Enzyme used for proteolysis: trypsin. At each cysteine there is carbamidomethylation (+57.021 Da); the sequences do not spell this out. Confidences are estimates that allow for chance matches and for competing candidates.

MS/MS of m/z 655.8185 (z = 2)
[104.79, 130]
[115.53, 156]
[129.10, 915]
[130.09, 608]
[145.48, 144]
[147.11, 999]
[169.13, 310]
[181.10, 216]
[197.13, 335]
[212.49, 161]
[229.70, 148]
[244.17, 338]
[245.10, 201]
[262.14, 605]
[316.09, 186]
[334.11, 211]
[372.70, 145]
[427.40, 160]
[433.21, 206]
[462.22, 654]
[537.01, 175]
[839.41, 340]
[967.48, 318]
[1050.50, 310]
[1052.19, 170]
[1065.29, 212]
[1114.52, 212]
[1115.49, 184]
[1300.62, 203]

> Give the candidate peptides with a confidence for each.
#1 VPM[+15.9949]QYTIAEDK (almost certain, 99%)

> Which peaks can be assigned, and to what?
y1	147.11
y1-H2O	129.10
y4	462.22
y1-NH3	130.09
y2	262.14
y7	839.41
b2	197.13
y8	967.48
a2	169.13
y9	1114.52
internal PM[+15.9949]	245.10

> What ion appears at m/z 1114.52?
The ion at m/z 1114.52 is y9, corresponding to the last 9 residues (MQYTIAEDK), charge 1+.